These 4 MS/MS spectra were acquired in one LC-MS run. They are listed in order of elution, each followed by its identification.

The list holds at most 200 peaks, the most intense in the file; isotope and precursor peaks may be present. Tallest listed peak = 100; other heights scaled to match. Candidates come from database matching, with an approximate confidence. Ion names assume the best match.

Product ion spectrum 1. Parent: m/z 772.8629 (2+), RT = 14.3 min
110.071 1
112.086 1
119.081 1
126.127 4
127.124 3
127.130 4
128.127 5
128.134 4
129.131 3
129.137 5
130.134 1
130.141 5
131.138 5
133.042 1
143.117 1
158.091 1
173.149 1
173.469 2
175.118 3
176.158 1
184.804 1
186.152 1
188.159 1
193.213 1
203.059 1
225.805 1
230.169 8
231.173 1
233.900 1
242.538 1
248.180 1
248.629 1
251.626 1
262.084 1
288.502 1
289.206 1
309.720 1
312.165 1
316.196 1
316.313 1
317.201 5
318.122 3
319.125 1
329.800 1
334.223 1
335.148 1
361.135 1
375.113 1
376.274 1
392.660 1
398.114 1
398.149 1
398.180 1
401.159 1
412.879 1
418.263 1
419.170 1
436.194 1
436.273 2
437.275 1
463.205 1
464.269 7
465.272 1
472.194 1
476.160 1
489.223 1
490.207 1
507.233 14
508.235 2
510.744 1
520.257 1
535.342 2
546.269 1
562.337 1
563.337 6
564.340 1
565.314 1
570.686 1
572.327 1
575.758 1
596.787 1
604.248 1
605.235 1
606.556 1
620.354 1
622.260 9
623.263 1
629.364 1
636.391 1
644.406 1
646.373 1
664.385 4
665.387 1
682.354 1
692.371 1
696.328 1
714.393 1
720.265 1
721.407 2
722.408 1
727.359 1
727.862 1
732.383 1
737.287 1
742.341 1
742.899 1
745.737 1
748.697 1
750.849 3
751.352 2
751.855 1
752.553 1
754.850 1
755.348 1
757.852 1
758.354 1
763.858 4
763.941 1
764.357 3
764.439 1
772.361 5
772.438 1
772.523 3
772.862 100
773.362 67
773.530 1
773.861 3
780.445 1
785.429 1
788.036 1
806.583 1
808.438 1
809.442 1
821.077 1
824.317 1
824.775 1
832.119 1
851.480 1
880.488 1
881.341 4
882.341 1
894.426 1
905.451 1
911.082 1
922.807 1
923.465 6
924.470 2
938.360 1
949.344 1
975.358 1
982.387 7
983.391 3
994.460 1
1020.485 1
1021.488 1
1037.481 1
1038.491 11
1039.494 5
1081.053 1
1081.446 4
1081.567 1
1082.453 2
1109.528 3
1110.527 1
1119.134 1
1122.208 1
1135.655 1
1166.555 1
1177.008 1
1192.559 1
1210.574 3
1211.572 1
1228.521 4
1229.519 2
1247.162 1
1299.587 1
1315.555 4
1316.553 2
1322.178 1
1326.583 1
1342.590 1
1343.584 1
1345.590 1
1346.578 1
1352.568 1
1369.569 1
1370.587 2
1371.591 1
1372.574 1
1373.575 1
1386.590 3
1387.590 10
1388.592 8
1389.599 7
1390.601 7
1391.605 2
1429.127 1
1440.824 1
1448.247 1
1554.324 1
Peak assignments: 112.086 [immonium R-NH3], 126.127 [reporter ion], 127.124 [reporter ion], 127.130 [reporter ion], 128.127 [reporter ion], 128.134 [reporter ion], 129.131 [reporter ion], 129.137 [reporter ion], 130.134 [reporter ion], 130.141 [reporter ion], 131.138 [reporter ion], 133.042 [immonium C(cam)], 158.091 [y1-NH3], 175.118 [y1], 230.169 [intact tag], 231.173 [intact tag isotope], 262.084 [int. TC[Carbamidomethyl]], 289.206 [a1], 317.201 [b1], 318.122 [y2-NH3], 319.125 [y2-NH3 isotope], 335.148 [y2], 361.135 [int. TGSD], 375.113 [int. GSDD], 419.170 [y3-NH3], 436.194 [y3], 436.273 [a2], 437.275 [a2 isotope], 464.269 [b2], 465.272 [b2 isotope], 489.223 [y4-H2O], 490.207 [y4-NH3], 507.233 [y4], 508.235 [y4 isotope], 535.342 [a3], 563.337 [b3], 564.340 [b3 isotope], 604.248 [y5-H2O], 605.235 [y5-NH3], 622.260 [y5], 623.263 [y5 isotope], 636.391 [a4], 646.373 [b4-H2O], 664.385 [b4], 665.387 [b4 isotope], 720.265 [y6-NH3], 721.407 [b5], 722.408 [b5 isotope], 737.287 [y6], 763.858 [precursor-H2O++], 764.357 [precursor-H2O++ isotope], 772.862 [precursor++], 773.362 [precursor++ isotope], 773.861 [precursor++ 2nd isotope], 780.445 [a6], 808.438 [b6], 809.442 [b6 isotope], 824.317 [y7], 881.341 [y8], 882.341 [y8 isotope], 905.451 [b7-H2O], 923.465 [b7], 924.470 [b7 isotope], 982.387 [y9], 983.391 [y9 isotope], 1020.485 [b8-H2O], 1021.488 [b8-H2O isotope], 1038.491 [b8], 1039.494 [b8 isotope], 1081.446 [y10], 1082.453 [y10 isotope], 1109.528 [b9], 1110.527 [b9 isotope], 1192.559 [b10-H2O], 1210.574 [b10], 1211.572 [b10 isotope], 1228.521 [y11], 1229.519 [y11 isotope]
Candidate: [TMT6plex]-SFVTGSDDATC[Carbamidomethyl]R
How sure: 99%

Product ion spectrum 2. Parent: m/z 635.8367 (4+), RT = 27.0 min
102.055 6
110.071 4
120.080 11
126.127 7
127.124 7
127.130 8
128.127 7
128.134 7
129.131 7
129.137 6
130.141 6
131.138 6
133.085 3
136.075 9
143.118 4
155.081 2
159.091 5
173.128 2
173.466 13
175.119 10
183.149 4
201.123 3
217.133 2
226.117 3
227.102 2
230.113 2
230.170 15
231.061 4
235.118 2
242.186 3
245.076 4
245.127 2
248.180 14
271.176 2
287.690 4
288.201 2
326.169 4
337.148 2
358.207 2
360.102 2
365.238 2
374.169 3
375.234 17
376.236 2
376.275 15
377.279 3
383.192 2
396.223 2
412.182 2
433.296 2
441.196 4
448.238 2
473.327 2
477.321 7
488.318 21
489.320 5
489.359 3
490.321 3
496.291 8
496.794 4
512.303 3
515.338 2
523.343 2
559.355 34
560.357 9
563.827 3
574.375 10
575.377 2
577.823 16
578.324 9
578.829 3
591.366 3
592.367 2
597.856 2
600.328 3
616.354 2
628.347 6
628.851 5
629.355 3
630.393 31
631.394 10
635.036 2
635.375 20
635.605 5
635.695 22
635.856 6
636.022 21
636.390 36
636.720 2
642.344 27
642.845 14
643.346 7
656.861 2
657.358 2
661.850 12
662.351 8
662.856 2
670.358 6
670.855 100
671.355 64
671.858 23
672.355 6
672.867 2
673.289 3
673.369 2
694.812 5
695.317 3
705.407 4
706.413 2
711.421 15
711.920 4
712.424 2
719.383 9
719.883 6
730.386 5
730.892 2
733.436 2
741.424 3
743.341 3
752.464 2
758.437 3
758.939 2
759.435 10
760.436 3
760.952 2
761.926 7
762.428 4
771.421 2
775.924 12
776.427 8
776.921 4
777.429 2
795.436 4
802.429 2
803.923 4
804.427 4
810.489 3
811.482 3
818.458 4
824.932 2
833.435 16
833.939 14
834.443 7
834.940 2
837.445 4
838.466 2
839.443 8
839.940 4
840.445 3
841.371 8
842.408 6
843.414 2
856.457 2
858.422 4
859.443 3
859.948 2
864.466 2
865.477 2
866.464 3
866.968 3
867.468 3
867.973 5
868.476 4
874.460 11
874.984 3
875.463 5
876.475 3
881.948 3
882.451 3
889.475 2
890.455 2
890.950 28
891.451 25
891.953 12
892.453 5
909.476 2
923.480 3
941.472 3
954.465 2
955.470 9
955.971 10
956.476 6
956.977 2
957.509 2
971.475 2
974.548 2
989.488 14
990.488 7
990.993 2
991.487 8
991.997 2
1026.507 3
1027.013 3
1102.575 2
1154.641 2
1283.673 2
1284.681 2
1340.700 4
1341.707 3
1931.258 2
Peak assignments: 102.055 [immonium E], 126.127 [reporter ion], 127.124 [reporter ion], 127.130 [reporter ion], 128.127 [reporter ion], 128.134 [reporter ion], 129.131 [reporter ion], 129.137 [reporter ion], 130.141 [reporter ion], 131.138 [reporter ion], 136.075 [immonium Y], 155.081 [int. GP], 173.128 [int. IS-CO], 175.119 [y1], 201.123 [int. IS], 230.170 [intact tag], 231.061 [int. DD], 245.076 [int. DE], 271.176 [y2-NH3], 288.201 [y2], 326.169 [int. PLD], 358.207 [y3-NH3], 360.102 [int. DDE], 365.238 [a1], 375.234 [y3], 376.236 [y3 isotope], 383.192 [int. GPLD], 441.196 [int. PLDD], 488.318 [y4], 489.320 [y4 isotope], 490.321 [y4 2nd isotope], 496.291 [b6++], 496.794 [b6++ isotope], 559.355 [y5], 560.357 [y5 isotope], 577.823 [b7++], 578.324 [b7++ isotope], 578.829 [b7++ 2nd isotope], 630.393 [y6], 631.394 [y6 isotope], 642.344 [b8++], 642.845 [b8++ isotope], 643.346 [b8++ 2nd isotope], 661.850 [b9-H2O++], 662.351 [b9-H2O++ isotope], 662.856 [b9-H2O++ 2nd isotope], 670.855 [b9++], 671.355 [b9++ isotope], 671.858 [b9++ 2nd isotope], 672.355 [b9++ 3rd isotope], 719.383 [b10++], 719.883 [b10++ isotope], 741.424 [y7-H2O], 759.435 [y7], 760.436 [y7 isotope], 775.924 [b11++], 776.427 [b11++ isotope], 833.435 [b12++], 833.939 [b12++ isotope], 834.443 [b12++ 2nd isotope], 834.940 [b12++ 3rd isotope], 856.457 [y8-H2O], 874.460 [y8], 875.463 [y8 isotope], 881.948 [y16++], 882.451 [y16++ isotope], 890.950 [b13++], 891.451 [b13++ isotope], 891.953 [b13++ 2nd isotope], 892.453 [b13++ 3rd isotope], 955.470 [b14++], 955.971 [b14++ isotope], 956.476 [b14++ 2nd isotope], 956.977 [b14++ 3rd isotope], 971.475 [y9-H2O], 974.548 [b6-NH3], 989.488 [y9], 990.488 [y9 isotope], 991.487 [y9 2nd isotope], 1026.507 [b16++], 1027.013 [b16++ isotope], 1102.575 [y10], 1154.641 [b7], 1283.673 [b8], 1284.681 [b8 isotope], 1340.700 [b9], 1341.707 [b9 isotope]
Candidate: [TMT6plex]-YRVETLYEGPLDDEAAISIR picked at isotope +1
How sure: 99%

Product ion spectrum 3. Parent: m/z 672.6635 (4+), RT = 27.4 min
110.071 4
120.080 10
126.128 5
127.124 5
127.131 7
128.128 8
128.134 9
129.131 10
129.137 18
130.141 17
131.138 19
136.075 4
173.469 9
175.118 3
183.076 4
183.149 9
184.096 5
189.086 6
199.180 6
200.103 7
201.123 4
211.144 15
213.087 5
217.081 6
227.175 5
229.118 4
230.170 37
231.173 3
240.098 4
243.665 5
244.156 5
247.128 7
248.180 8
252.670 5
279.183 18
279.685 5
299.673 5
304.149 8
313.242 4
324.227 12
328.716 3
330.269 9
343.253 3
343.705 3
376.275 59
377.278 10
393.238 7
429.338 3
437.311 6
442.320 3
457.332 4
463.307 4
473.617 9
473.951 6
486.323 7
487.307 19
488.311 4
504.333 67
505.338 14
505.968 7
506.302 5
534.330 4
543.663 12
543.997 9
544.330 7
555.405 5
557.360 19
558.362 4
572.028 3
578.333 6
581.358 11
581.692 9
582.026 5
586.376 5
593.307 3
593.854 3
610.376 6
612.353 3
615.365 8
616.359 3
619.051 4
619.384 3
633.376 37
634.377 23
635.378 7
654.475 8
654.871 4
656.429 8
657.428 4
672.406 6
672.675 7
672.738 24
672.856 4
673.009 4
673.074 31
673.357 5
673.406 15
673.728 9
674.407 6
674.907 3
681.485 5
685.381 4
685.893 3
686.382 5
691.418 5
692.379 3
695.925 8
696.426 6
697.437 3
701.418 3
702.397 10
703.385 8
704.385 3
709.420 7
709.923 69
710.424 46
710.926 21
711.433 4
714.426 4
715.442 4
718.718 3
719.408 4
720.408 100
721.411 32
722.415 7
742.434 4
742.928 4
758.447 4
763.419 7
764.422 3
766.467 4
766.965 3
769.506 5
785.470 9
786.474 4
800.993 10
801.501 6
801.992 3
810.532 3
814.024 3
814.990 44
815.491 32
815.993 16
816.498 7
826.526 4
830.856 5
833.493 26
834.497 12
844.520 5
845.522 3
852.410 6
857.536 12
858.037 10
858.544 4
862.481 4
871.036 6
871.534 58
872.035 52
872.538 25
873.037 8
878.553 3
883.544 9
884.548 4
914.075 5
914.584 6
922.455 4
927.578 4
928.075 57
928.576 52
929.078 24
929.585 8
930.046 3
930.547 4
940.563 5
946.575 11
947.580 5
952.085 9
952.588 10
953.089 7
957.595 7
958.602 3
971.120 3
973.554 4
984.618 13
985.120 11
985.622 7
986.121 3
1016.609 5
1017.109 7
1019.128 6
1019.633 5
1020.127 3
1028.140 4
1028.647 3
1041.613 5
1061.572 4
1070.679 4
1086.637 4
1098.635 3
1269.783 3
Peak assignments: 120.080 [immonium F], 126.128 [reporter ion], 127.124 [reporter ion], 127.131 [reporter ion], 128.128 [reporter ion], 128.134 [reporter ion], 129.131 [reporter ion], 129.137 [reporter ion], 130.141 [reporter ion], 131.138 [reporter ion], 183.076 [b2-NH3], 183.149 [int. PL-CO], 189.086 [int. SE-CO], 199.180 [int. LI-CO], 200.103 [b2], 201.123 [int. LS], 211.144 [int. PL], 217.081 [int. SE], 227.175 [int. LI], 229.118 [int. VE], 230.170 [intact tag], 231.173 [intact tag isotope], 244.156 [y2-NH3++], 252.670 [y2++], 279.183 [b3++], 279.685 [b3++ isotope], 324.227 [int. PLI], 328.716 [b4++], 376.275 [y1], 377.278 [y1 isotope], 393.238 [b5++], 429.338 [int. K[TMT6plex]V-CO], 437.311 [int. PLIL], 457.332 [int. K[TMT6plex]V], 473.617 [b8+++], 473.951 [b8+++ isotope], 486.323 [y2-H2O], 487.307 [y2-NH3], 488.311 [y2-NH3 isotope], 504.333 [y2], 505.338 [y2 isotope], 505.968 [b9+++], 506.302 [b9+++ isotope], 543.663 [b10+++], 543.997 [b10+++ isotope], 544.330 [b10+++ 2nd isotope], 557.360 [b3], 558.362 [b3 isotope], 581.358 [b11+++], 581.692 [b11+++ isotope], 582.026 [b11+++ 2nd isotope], 586.376 [int. K[TMT6plex]VE], 615.365 [y3-H2O], 619.051 [b12+++], 619.384 [b12+++ isotope], 633.376 [y3], 634.377 [int. FEK[TMT6plex]], 635.378 [int. FEK[TMT6plex] isotope], 656.429 [b4], 657.428 [b4 isotope], 681.485 [int. K[TMT6plex]PLI], 702.397 [y4-H2O], 703.385 [y4-NH3], 704.385 [y4-NH3 isotope], 709.923 [b8++], 710.424 [b8++ isotope], 710.926 [b8++ 2nd isotope], 711.433 [b8++ 3rd isotope], 720.408 [y4], 721.411 [y4 isotope], 722.415 [y4 2nd isotope], 758.447 [b9++], 763.419 [int. EFEK[TMT6plex]], 764.422 [int. EFEK[TMT6plex] isotope], 785.470 [b5], 786.474 [b5 isotope], 814.024 [y10++], 814.990 [b10++], 815.491 [b10++ isotope], 815.993 [b10++ 2nd isotope], 816.498 [b10++ 3rd isotope], 833.493 [y5], 834.497 [y5 isotope], 871.534 [b11++], 872.035 [b11++ isotope], 872.538 [b11++ 2nd isotope], 873.037 [b11++ 3rd isotope], 878.553 [y11++], 928.075 [b12++], 928.576 [b12++ isotope], 929.078 [b12++ 2nd isotope], 929.585 [b12++ 3rd isotope], 946.575 [y6], 947.580 [y6 isotope], 952.085 [y12++], 952.588 [y12++ isotope], 953.089 [y12++ 2nd isotope], 984.618 [b13++], 985.120 [b13++ isotope], 985.622 [b13++ 2nd isotope], 986.121 [b13++ 3rd isotope], 1016.609 [y13++], 1017.109 [y13++ isotope], 1019.128 [b14-H2O++], 1019.633 [b14-H2O++ isotope], 1020.127 [b14-H2O++ 2nd isotope], 1028.140 [b14++], 1028.647 [b14++ isotope], 1061.572 [b7]
Candidate: AQK[TMT6plex]VEFEK[TMT6plex]PLILLSEQK[TMT6plex]
How sure: 99%

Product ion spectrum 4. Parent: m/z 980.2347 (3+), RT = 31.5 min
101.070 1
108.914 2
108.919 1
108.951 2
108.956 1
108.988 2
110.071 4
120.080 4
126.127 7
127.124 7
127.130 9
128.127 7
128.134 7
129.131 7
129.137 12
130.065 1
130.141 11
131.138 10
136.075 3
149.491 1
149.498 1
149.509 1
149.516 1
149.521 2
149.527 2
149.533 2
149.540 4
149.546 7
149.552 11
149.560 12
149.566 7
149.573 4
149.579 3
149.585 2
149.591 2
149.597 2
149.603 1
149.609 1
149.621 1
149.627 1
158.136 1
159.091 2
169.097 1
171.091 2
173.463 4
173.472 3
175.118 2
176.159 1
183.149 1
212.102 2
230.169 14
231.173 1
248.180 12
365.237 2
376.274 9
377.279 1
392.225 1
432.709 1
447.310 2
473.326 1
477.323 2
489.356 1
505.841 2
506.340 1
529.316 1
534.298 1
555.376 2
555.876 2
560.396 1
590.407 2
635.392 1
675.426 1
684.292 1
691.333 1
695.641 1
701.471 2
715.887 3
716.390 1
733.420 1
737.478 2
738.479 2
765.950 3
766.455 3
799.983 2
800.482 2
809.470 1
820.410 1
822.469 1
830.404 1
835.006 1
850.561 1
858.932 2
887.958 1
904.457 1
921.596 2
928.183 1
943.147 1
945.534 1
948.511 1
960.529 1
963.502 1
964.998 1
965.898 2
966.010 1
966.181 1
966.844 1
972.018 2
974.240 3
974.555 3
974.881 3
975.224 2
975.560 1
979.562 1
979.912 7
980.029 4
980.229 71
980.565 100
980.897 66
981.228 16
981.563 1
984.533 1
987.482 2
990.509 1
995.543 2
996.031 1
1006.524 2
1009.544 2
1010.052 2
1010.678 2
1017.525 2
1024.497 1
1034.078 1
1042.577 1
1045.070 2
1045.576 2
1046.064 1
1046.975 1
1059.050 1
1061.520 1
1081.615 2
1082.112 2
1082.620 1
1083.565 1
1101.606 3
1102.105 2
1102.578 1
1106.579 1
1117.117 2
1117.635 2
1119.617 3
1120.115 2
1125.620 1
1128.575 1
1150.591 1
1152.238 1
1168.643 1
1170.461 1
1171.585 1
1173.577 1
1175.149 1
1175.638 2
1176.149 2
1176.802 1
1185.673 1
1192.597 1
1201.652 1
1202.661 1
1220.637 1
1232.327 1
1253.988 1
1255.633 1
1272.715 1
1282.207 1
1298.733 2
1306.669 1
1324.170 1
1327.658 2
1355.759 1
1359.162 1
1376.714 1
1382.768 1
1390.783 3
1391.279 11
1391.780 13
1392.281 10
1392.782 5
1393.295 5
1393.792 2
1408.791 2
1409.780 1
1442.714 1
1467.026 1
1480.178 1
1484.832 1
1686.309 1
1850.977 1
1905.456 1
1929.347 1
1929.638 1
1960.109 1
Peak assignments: 120.080 [immonium F], 126.127 [reporter ion], 127.124 [reporter ion], 127.130 [reporter ion], 128.127 [reporter ion], 128.134 [reporter ion], 129.131 [reporter ion], 129.137 [reporter ion], 130.141 [reporter ion], 131.138 [reporter ion], 230.169 [intact tag], 231.173 [intact tag isotope], 376.274 [y1], 377.279 [y1 isotope], 477.323 [y2], 505.841 [b5++], 506.340 [b5++ isotope], 555.376 [b6++], 555.876 [b6++ isotope], 590.407 [y3], 701.471 [b2], 715.887 [y11++], 716.390 [y11++ isotope], 737.478 [y4], 850.561 [y5], 858.932 [y15++], 921.596 [y6], 964.998 [y17++], 974.240 [precursor-H2O+++], 974.555 [precursor-NH3+++], 974.881 [precursor-NH3+++ isotope], 975.224 [precursor-NH3+++ 2nd isotope], 975.560 [precursor-NH3+++ 3rd isotope], 980.229 [precursor+++], 980.565 [precursor+++ isotope], 980.897 [precursor+++ 2nd isotope], 981.228 [precursor+++ 3rd isotope], 1009.544 [b16++], 1010.052 [b16++ isotope], 1010.678 [b5], 1045.070 [b17++], 1045.576 [b17++ isotope], 1101.606 [b18++], 1102.105 [b18++ isotope], 1119.617 [y20++], 1120.115 [y20++ isotope], 1175.149 [b19++], 1201.652 [y8], 1202.661 [y8 isotope], 1272.715 [y9], 1282.207 [b21++]
Candidate: [TMT6plex]-NK[TMT6plex]PLVVIGGGDSAAEEALFLTK[TMT6plex] with a sodium ion in place of a proton (+21.982 Da) (unlocalised)
How sure: 90%

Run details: Sample organism: Thermochaetoides thermophila. Experimental condition: strain: CGMCC 3.17990; material: mycelium; medium: CCM medium; time: 3 days growth; temperature: 30, 50 and 55 °C mixed in one TMT set; fraction: 10. Proteolysis: trypsin. MS2 spectra: HCD, acquired on Q Exactive Plus.